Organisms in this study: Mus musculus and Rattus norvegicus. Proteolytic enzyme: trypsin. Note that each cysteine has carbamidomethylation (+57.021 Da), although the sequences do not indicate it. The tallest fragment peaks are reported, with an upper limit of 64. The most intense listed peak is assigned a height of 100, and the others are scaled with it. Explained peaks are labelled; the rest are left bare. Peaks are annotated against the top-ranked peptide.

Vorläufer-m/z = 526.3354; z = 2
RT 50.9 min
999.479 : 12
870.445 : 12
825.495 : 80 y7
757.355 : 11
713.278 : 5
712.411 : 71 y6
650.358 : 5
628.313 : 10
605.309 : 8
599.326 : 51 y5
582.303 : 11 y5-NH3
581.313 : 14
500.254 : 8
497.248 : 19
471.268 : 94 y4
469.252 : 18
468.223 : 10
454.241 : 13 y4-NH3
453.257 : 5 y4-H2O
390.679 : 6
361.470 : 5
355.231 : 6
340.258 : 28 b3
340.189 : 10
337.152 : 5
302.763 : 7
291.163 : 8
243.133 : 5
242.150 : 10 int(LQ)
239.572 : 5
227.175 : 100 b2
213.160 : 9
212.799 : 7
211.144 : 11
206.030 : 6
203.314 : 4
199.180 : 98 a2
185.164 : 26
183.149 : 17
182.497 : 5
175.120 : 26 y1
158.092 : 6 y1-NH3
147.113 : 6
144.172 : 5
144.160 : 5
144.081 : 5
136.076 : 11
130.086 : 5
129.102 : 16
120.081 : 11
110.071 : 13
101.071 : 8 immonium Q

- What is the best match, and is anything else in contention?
  - LLLLQPQAR, probability 99%

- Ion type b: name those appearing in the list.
  b2 and b3.

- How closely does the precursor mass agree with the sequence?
  The calculated m/z comes out at 526.3348, for an error of +1.2 ppm.

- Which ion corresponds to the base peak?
  The peak at m/z 227.175 is assigned to b2, which represents the first 2 residues (LL), charge 1+.

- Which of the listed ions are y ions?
  y1, y4, y5, y6 and y7.